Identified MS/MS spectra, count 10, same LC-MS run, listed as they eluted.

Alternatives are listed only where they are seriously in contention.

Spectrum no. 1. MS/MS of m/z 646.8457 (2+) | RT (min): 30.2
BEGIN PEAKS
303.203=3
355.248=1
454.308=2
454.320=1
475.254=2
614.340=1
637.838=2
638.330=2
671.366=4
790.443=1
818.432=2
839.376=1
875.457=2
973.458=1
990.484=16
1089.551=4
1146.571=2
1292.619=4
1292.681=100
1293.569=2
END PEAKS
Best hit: RVVVC[Carbamidomethyl]GFGDVGK
Probability correct: 99%
Mods: carbamidomethylation on C5; Elemental formula: C56H93N17O16S; Monoisotopic mass: 1291.6707 Da; Mass error: +4.8 ppm; Explained intensity: 95%; Cleavages seen: 9 of 11; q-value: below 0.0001; Precursor neutral mass: 1291.677 Da
Annotation:
303.203 → y3
475.254 → y5
839.376 → y8
355.248 → b3
454.308 → b4
614.340 → b5
671.366 → b6
818.432 → b7
875.457 → b8
990.484 → b9
1089.551 → b10
1146.571 → b11
973.458 → b9-NH3
790.443 → a7
637.838 → prec-H2O++
638.330 → prec-NH3++
1292.681 → prec

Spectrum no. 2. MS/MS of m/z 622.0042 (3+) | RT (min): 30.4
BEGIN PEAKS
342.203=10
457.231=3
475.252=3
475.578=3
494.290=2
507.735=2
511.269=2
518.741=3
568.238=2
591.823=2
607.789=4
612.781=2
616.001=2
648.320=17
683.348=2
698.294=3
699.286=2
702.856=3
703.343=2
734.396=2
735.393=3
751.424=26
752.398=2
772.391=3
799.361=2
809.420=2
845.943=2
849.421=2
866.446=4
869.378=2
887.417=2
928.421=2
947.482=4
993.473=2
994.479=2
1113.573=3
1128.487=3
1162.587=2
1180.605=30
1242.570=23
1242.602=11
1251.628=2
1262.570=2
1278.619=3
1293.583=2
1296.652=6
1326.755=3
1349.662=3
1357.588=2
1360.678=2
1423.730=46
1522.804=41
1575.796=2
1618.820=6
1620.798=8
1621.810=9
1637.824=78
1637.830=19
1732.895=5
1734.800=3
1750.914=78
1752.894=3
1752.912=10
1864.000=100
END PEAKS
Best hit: ILDVKDNTVDSGIYRR
Probability correct: 99%
Mods: none; Elemental formula: C80H134N24O27; Monoisotopic mass: 1862.9850 Da; Mass error: +3.1 ppm; Explained intensity: 74%; Cleavages seen: 9 of 15; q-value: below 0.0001; Precursor neutral mass: 1862.991 Da
Annotation:
494.290 → y3
751.424 → y6
866.446 → y7
1180.605 → y10
648.320 → y11++
1423.730 → y12
1522.804 → y13
1637.824 → y14
1750.914 → y15
342.203 → b3
1113.573 → b10
734.396 → y6-NH3
849.421 → y7-NH3
1162.587 → y10-H2O
1278.619 → y11-NH3
1620.798 → y14-NH3
1732.895 → y15-H2O
616.001 → prec-H2O+++
1864.000 → prec
1621.810 → y14-NH3 M+1

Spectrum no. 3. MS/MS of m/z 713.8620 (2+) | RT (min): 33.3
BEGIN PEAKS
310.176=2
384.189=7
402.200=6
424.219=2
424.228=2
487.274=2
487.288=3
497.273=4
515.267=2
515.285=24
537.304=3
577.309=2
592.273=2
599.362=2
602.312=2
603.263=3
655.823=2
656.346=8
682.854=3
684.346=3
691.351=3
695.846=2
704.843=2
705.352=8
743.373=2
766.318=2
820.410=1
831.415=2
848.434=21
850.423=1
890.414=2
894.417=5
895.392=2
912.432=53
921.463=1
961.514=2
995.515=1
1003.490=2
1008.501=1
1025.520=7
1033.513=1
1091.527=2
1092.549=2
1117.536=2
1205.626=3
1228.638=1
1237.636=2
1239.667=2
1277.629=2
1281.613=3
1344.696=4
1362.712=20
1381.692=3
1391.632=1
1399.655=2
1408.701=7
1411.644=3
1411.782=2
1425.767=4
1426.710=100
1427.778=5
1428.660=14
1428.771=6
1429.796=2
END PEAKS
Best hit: DGTKIPMM[Oxidation]INYK
Probability correct: 98%
Mods: oxidation on M8; Elemental formula: C62H103N15O19S2; Monoisotopic mass: 1425.6996 Da; Mass error: +6.9 ppm; Explained intensity: 69%; Cleavages seen: 8 of 11; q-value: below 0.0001; Precursor neutral mass: 1425.709 Da
Annotation:
310.176 → y2
424.219 → y3
537.304 → y4
684.346 → y5
912.432 → y7
1025.520 → y8
577.309 → y9++
656.346 → y11++
402.200 → b4
515.285 → b5
743.373 → b7
890.414 → b8
1003.490 → b9
1117.536 → b10
848.434 → y7-CH4SO
895.392 → y7-NH3
961.514 → y8-CH4SO
1008.501 → y8-NH3
1237.636 → y10-NH3
384.189 → b4-H2O
497.273 → b5-H2O
487.288 → a5
704.843 → prec-H2O++
705.352 → prec-NH3++
1426.710 → prec
603.263 → int(PMM[Oxidation]IN)

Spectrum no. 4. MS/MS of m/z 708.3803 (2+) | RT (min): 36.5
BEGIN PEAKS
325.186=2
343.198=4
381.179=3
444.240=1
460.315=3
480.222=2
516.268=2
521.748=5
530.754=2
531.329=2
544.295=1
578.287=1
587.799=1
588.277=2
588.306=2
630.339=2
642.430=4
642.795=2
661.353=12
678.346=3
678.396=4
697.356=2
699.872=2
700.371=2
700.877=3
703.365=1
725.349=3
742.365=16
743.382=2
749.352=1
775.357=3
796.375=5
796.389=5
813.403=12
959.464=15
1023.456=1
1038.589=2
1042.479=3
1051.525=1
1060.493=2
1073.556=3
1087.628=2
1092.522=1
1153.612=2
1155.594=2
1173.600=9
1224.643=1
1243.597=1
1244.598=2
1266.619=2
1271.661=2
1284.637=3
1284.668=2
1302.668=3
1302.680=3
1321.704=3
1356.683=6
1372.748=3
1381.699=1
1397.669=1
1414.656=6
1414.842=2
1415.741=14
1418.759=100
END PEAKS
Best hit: IQTIFAPEHGFR
Probability correct: 99%
Mods: none; Elemental formula: C66H98N18O17; Monoisotopic mass: 1414.7357 Da; Mass error: +7.3 ppm; Explained intensity: 19%; Cleavages seen: 5 of 11; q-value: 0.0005; Precursor neutral mass: 1414.746 Da
Annotation:
516.268 → y4
742.365 → y6
813.403 → y7
1073.556 → y9
1302.668 → y11
343.198 → b3
796.375 → y7-NH3
325.186 → b3-H2O
1415.741 → prec

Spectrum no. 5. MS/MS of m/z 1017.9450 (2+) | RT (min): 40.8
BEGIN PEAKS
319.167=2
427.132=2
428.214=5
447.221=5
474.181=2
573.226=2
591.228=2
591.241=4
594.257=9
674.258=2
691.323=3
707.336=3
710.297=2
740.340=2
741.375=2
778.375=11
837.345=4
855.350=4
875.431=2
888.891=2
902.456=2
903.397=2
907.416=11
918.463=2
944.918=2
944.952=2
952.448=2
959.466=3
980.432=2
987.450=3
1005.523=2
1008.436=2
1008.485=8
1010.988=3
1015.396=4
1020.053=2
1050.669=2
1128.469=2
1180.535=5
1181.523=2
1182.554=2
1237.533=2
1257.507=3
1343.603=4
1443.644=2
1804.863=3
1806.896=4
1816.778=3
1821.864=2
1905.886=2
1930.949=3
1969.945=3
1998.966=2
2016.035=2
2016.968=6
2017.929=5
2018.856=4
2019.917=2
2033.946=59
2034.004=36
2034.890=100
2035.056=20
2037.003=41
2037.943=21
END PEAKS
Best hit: FAGADETYC[Carbamidomethyl]IEALM[Oxidation]QDGK
Probability correct: 99%
Mods: carbamidomethylation on C9 and oxidation on M14; Elemental formula: C86H131N21O32S2; Monoisotopic mass: 2033.8710 Da; Mass error: +2.2 ppm; Explained intensity: 38%; Cleavages seen: 11 of 17; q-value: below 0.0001; Precursor neutral mass: 2033.875 Da
Annotation:
319.167 → y3
447.221 → y4
594.257 → y5
707.336 → y6
778.375 → y7
907.416 → y8
1180.535 → y10
1343.603 → y11
1816.778 → y16
591.241 → b6
855.350 → b8
1015.396 → b9
1128.469 → b10
1257.507 → b11
573.226 → b6-H2O
837.345 → b8-H2O
2034.890 → prec

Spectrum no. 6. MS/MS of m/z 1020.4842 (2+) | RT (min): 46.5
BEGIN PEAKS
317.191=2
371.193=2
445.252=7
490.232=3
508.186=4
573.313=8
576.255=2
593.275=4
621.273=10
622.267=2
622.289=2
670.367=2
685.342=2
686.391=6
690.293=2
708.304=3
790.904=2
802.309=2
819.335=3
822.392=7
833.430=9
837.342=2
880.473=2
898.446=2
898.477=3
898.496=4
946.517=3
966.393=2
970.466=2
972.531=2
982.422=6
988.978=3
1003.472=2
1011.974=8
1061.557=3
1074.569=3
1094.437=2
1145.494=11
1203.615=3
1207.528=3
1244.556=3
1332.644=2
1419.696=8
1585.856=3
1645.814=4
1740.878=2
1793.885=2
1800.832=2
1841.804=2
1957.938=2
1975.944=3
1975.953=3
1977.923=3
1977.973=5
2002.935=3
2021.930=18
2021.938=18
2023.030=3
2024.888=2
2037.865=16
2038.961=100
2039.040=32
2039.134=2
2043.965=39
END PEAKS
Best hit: MDFNLSEEQLM[Oxidation]IQQAAR
Probability correct: 99%
Mods: oxidation on M11; Elemental formula: C85H138N24O30S2; Monoisotopic mass: 2038.9452 Da; Mass error: +4.2 ppm; Explained intensity: 24%; Cleavages seen: 12 of 16; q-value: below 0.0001; Precursor neutral mass: 2038.954 Da
Annotation:
317.191 → y3
445.252 → y4
573.313 → y5
686.391 → y6
833.430 → y7
946.517 → y8
1074.569 → y9
1203.615 → y10
1332.644 → y11
1419.696 → y12
1793.885 → y15
508.186 → b4
621.273 → b5
708.304 → b6
837.342 → b7
966.393 → b8
1094.437 → b9
1207.528 → b10
690.293 → b6-H2O
819.335 → b7-H2O
593.275 → a5
1011.974 → prec-NH3++
371.193 → int(EQL)
490.232 → int(DFNL)

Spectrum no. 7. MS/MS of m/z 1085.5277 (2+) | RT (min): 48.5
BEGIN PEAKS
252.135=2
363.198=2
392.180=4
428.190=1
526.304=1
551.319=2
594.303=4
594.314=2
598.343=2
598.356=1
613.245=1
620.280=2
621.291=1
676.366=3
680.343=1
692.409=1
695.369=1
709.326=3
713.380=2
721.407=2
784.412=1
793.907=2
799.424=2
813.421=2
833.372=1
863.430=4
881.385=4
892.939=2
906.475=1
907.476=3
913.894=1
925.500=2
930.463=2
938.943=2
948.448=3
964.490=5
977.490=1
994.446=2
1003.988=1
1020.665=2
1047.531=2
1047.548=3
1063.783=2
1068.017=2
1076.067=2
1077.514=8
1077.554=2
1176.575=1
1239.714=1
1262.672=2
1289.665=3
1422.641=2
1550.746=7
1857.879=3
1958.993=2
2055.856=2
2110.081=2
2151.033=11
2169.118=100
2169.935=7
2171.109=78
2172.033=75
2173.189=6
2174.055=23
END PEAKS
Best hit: YIDLDKDLAEIGDDAAYGGR
Probability correct: 90%
Mods: none; Elemental formula: C94H144N24O35; Monoisotopic mass: 2169.0226 Da; Mass error: +8.4 ppm; Explained intensity: 9%; Cleavages seen: 10 of 19; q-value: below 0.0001; Precursor neutral mass: 2169.041 Da
Annotation:
594.303 → y6
709.326 → y7
881.385 → y9
994.446 → y10
1422.641 → y14
1550.746 → y15
1003.988 → y19++
392.180 → b3
863.430 → b7
1047.531 → b9
1176.575 → b10
1289.665 → b11
938.943 → y18-NH3++

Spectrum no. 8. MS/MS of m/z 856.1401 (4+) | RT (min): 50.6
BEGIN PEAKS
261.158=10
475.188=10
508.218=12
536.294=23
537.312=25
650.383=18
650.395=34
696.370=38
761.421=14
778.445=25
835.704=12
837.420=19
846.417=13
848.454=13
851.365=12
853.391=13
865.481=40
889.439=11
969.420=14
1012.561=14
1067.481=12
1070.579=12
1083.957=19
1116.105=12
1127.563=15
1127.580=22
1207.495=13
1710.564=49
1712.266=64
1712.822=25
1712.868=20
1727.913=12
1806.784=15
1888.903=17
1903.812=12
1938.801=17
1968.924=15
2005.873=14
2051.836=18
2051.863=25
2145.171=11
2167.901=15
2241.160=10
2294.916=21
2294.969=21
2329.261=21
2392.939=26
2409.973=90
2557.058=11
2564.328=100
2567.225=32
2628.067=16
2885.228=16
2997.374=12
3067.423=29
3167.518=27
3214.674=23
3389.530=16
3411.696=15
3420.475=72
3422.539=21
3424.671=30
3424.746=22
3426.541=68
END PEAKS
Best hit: KYQYLYDDDNGFHFMNNEDFSQLYINK
Probability correct: 90%
Mods: none; Elemental formula: C156H213N37O49S; Monoisotopic mass: 3420.5034 Da; Mass error: +8.2 ppm; Explained intensity: 29%; Cleavages seen: 11 of 26; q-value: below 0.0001; Precursor neutral mass: 3420.531 Da
Annotation:
261.158 → y2
537.312 → y4
650.383 → y5
778.445 → y6
865.481 → y7
1012.561 → y8
1127.580 → y9
696.370 → b5
1806.784 → b14
969.420 → b15++
2051.863 → b16
2294.969 → b18
2409.973 → b19
2557.058 → b20
2885.228 → b23
761.421 → y6-NH3
848.454 → y7-NH3
2392.939 → b19-NH3

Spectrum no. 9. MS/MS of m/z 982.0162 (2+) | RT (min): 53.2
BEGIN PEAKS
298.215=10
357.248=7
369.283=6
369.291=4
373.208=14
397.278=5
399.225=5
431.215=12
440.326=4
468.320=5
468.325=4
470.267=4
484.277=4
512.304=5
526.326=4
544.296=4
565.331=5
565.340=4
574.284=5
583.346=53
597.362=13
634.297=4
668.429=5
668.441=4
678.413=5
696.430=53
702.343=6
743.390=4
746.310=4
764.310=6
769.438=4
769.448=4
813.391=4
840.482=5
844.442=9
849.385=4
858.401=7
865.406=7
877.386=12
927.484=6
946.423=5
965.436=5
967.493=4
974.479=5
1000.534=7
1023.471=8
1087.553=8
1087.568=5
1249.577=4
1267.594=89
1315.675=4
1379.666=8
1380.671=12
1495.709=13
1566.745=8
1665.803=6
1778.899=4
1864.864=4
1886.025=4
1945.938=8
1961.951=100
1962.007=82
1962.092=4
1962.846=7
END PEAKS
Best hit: ALIVADLPFGTYQSNPEK
Probability correct: 99%
Mods: none; Elemental formula: C90H139N21O28; Monoisotopic mass: 1962.0098 Da; Mass error: +4.1 ppm; Explained intensity: 45%; Cleavages seen: 11 of 17; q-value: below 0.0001; Precursor neutral mass: 1962.018 Da
Annotation:
373.208 → y3
574.284 → y5
702.343 → y6
865.406 → y7
1023.471 → y9
1267.594 → y11
634.297 → y11++
1380.671 → y12
1495.709 → y13
1566.745 → y14
1665.803 → y15
1778.899 → y16
298.215 → b3
397.278 → b4
468.320 → b5
583.346 → b6
696.430 → b7
1249.577 → y11-H2O
565.331 → b6-H2O
678.413 → b7-H2O
440.326 → a5
399.225 → int(IVAD)

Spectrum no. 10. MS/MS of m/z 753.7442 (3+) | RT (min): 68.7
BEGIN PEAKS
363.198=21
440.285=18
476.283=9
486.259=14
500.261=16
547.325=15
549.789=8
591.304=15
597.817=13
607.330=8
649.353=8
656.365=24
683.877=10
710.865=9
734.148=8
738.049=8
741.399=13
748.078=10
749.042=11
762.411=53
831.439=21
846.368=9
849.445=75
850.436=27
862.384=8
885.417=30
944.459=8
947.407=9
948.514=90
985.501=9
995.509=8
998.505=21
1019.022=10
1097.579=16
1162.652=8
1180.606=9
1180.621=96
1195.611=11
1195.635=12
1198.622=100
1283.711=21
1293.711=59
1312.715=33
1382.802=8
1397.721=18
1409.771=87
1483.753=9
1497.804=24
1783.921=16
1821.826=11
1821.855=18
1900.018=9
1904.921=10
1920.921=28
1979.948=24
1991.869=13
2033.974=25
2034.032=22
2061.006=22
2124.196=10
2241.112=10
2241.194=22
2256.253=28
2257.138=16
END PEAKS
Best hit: WREGLGGEIVTLVSGSAALSTR
Probability correct: 90%
Mods: none; Elemental formula: C98H163N29O32; Monoisotopic mass: 2258.2019 Da; Mass error: +3.9 ppm; Explained intensity: 44%; Cleavages seen: 10 of 21; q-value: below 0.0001; Precursor neutral mass: 2258.211 Da
Annotation:
363.198 → y3
476.283 → y4
547.325 → y5
762.411 → y8
849.445 → y9
948.514 → y10
1162.652 → y12
885.417 → b8
998.505 → b9
1097.579 → b10
1198.622 → b11
656.365 → b12++
1497.804 → b14
1783.921 → b18
831.439 → y9-H2O
1900.018 → y20-NH3
1180.606 → b11-H2O
591.304 → b11-NH3++
1293.711 → b12-H2O
748.078 → prec-NH3+++

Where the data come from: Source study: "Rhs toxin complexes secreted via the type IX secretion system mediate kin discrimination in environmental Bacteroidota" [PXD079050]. Derived from Chryseobacterium nematophagum. Experimental condition: material: culture supernatant (secreted proteins); time: overnight culture; extract: TCA precipitation. Proteolysis was carried out with trypsin. The instrument in this experiment was timsTOF HT.